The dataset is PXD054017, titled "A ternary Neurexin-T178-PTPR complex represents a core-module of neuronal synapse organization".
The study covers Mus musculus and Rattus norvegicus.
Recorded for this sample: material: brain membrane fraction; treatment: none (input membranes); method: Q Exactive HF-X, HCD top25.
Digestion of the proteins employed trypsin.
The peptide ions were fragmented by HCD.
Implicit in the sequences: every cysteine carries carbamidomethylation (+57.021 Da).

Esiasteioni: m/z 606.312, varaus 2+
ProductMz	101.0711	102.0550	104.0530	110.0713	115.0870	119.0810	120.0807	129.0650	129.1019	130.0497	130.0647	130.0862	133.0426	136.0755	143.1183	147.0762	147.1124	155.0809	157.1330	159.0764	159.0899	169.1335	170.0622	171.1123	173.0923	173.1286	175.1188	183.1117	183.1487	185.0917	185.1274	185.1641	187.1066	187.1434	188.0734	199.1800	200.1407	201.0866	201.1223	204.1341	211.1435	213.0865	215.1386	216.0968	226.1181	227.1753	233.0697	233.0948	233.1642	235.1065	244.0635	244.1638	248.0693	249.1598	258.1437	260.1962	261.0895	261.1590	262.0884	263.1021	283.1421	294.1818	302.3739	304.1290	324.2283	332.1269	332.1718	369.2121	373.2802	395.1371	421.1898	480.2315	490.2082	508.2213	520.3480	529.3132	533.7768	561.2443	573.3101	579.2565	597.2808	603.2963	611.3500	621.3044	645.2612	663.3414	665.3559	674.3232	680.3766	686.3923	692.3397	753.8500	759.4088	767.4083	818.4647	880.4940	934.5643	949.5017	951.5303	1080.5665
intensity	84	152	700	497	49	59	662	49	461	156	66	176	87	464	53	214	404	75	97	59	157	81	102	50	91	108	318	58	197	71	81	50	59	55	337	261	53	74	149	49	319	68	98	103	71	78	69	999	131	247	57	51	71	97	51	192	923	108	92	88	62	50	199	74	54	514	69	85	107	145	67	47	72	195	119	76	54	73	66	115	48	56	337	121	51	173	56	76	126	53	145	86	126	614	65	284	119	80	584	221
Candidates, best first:
#1 MEALSCFLIK (very strong)
Modifications: only the fixed ones
Calculated monoisotopic mass: 1210.6090 Da
Matched intensity: 56%
Bond coverage: 9 of 9
Measured neutral mass: 1210.609 Da
Order not fixed by the main ion series: none
Annotation: {"imm. E": 102.0550, "imm. M": 104.0530, "imm. F": 120.0807, "y1-18": 129.1019, "y1-17": 130.0862, "imm. C(cam)": 133.0426, "y1": 147.1124, "internal AL-28": 157.1330, "internal EA-28": 173.0923, "internal LS-28": 173.1286, "internal LS-18": 183.1117, "internal AL": 185.1274, "internal LI-28": 199.1800, "internal EA": 201.0866, "internal LS": 201.1223, "internal LI": 227.1753, "a2": 233.0948, "internal FL-28": 233.1642, "internal SC": 248.0693, "y2": 260.1962, "b2": 261.0895, "internal FL": 261.1590, "b2 iso1": 262.0884, "a3": 304.1290, "b3": 332.1269, "y3": 373.2802, "internal SCF": 395.1371, "internal CFL": 421.1898, "internal LSCF": 508.2213, "y4": 520.3480, "y5": 680.3766, "y6": 767.4083, "y7": 880.4940, "y8": 951.5303, "y9": 1080.5665}